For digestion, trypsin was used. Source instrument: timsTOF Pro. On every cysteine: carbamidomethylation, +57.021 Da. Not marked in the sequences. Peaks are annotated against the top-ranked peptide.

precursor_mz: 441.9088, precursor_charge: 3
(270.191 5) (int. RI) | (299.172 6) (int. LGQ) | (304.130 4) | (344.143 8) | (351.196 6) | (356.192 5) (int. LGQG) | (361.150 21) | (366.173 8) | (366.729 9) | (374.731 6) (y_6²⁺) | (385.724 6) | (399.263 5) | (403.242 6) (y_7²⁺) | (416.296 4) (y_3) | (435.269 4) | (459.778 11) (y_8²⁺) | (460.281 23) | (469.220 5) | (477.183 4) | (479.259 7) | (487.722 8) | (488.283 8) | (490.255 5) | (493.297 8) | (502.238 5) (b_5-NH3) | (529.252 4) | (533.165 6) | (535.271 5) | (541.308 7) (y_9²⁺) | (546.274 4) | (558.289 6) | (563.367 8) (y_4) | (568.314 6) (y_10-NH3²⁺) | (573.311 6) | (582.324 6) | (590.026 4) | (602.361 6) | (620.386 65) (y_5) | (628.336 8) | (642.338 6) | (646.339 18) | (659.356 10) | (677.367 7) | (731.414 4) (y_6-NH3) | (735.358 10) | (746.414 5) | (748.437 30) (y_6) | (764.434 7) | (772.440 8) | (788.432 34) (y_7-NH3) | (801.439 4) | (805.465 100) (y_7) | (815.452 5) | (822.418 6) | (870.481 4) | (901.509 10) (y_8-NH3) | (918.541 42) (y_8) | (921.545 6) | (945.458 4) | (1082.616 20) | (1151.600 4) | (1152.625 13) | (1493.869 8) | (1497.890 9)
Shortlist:
#1 GNAYLGQGFRIK - confident
Mods: none
Formula: C60H94N18O16
Theoretical neutral mass: 1322.7095 Da
Mass error: -3.7 ppm
Share of listed intensity explained: 50%
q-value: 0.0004
Measured neutral mass: 1322.705 Da
Order not shown by the fragments: G1-A3, R10-K12